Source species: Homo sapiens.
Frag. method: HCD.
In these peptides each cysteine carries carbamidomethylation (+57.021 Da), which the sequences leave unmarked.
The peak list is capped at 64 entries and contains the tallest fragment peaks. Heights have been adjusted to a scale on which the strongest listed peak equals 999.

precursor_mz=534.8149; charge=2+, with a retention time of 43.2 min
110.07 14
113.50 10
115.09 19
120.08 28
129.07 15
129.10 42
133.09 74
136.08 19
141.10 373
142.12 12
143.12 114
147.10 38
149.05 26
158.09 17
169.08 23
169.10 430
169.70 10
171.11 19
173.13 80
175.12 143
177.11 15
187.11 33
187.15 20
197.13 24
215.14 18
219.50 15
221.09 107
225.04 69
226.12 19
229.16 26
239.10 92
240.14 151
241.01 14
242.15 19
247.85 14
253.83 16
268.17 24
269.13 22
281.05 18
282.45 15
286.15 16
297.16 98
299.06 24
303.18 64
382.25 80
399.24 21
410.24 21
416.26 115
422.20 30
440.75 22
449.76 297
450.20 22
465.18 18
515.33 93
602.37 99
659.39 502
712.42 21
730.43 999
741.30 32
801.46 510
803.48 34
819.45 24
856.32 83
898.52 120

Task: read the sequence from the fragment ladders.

Taking the precursor at m/z 534.8149 with its charge of 2+, we get a neutral mass of 1067.615 Da.

y-ion ladder, read starting at the C-terminus, from H2O plus a proton (19.018):
y1 175.12: +156.10 = R
y2 303.18: +128.06 = Q
y3 416.26: +113.08 = L/I
y4 515.33: +99.07 = V
y5 602.37: +87.04 = S
y6 659.39: +57.02 = G
y7 730.43: +71.04 = A
y8 801.46: +71.03 = A
y9 898.52: +97.06 = P
Remainder from the last y ion to MH+: 170.10 = tentatively A + V, or G + L/I, order unknown

b ladder, read from the N-terminal end, beginning with a proton (1.007):
b2 171.11: +170.10 = tentatively A + V, or G + L/I, order unknown
b3 268.17: +97.06 = P
b5 410.24: +142.07 = maybe A + A

So far the sequence reads <gap 170.10>PAAGSVLQR, with masses in place of the unread parts. Read L as L or I.

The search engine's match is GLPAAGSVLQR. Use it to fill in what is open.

GL accounts for the 170.10 gap (calc. 170.106).
Whole peptide: calculated 1067.609 Da, measured 1067.615.

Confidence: 99%
Peak labels:
- 129.07: internal AG
- 141.10: internal PA-CO
- 143.12: a2
- 158.09: y1-NH3
- 169.10: internal PA
- 171.11: b2
- 175.12: y1
- 187.11: internal SV
- 240.14: internal PAA
- 242.15: internal LQ
- 268.17: b3
- 286.15: y2-NH3
- 297.16: internal PAAG
- 303.18: y2
- 382.25: a5
- 399.24: y3-NH3
- 410.24: b5
- 416.26: y3
- 440.75: y9-H2O^2+
- 449.76: y9^2+
- 515.33: y4
- 602.37: y5
- 659.39: y6
- 712.42: y7-H2O
- 730.43: y7
- 801.46: y8
- 898.52: y9